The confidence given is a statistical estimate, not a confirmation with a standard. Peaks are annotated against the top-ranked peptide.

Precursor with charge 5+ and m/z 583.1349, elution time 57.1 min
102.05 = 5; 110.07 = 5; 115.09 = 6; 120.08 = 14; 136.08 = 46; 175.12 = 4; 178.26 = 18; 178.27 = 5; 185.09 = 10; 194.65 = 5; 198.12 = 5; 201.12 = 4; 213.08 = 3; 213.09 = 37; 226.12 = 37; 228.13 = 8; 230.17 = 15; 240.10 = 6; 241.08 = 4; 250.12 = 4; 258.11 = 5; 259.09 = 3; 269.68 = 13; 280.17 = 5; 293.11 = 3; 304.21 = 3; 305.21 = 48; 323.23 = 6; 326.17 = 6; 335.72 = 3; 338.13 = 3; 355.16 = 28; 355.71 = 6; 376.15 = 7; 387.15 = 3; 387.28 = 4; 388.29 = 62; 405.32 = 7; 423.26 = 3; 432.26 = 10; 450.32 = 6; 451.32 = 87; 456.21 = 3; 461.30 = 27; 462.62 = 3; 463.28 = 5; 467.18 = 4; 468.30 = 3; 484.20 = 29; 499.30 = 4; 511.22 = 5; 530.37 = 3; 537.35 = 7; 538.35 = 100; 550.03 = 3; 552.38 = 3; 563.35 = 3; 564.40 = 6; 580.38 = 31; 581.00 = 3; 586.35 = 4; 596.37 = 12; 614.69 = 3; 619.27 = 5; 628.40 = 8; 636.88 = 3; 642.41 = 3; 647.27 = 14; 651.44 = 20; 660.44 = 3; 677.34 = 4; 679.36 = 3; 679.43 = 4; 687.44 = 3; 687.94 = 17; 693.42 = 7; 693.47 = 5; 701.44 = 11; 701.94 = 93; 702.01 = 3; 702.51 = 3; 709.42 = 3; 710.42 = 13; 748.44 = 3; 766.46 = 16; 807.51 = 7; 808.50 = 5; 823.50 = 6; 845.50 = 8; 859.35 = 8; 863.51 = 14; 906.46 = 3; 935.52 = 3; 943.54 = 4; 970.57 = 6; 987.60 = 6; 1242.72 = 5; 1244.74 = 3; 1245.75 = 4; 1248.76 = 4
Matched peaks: 102.05 imm(E), 120.08 imm(F), 136.08 imm(Y), 185.09 int. PD-CO, 198.12 int. PQ-CO, 201.12 int. LS, 213.09 int. PD, 226.12 int. PQ, 228.13 int. LN, 240.10 int. QE-H2O, 241.08 int. EE-H2O, 258.11 int. QE, 259.09 int. EE, 269.68 y2++, 293.11 int. EY, 305.21 whole tag, 326.17 int. PDL, 355.16 int. PQE, 376.15 int. YPD, 387.15 int. QEE, 423.26 y5-H2O++, 432.26 y5++, 451.32 y1+, 468.30 b6+++, 484.20 int. PQEE, 530.37 int. K[TMTpro]P, 538.35 y2+, 552.38 a2+, 563.35 b2-NH3+, 580.38 b2+, 586.35 b9+++, 596.37 int. YK[TMTpro], 647.27 int. PQEEY, 651.44 y3+, 660.44 int. K[TMTpro]LN, 693.42 b6-NH3++, 693.47 b3+, 701.94 b6++, 710.42 int. NYK[TMTpro], 766.46 y4+, 807.51 b4+, 823.50 int. K[TMTpro]LNY, 845.50 y5-H2O+, 863.51 y5+, 943.54 b10++, 970.57 b5+
Candidate: FK[TMTpro]LNYK[TMTpro]PQEEYPDLSK[TMTpro]
Match confidence: secure, 99%
Mods: a TMTpro tag on K2, a TMTpro tag on K6 and a TMTpro tag on K16 | Precursor mass error: +2.3 ppm | Explained intensity: 69% | Backbone bonds with an ion: 12 of 15 | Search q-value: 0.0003 | From protein: Creatine kinase M-type (Ckm, P07310) | Protein positions: 10-25 | Organism: Mus musculus | Residues the ladder does not order: F1-K2, P7-E9

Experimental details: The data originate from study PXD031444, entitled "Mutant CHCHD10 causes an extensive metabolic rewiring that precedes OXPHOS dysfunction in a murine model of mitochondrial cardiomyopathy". Source organism: Mus musculus. The protease here was trypsin. Instrument = Orbitrap Fusion Lumos; fragmentation = HCD.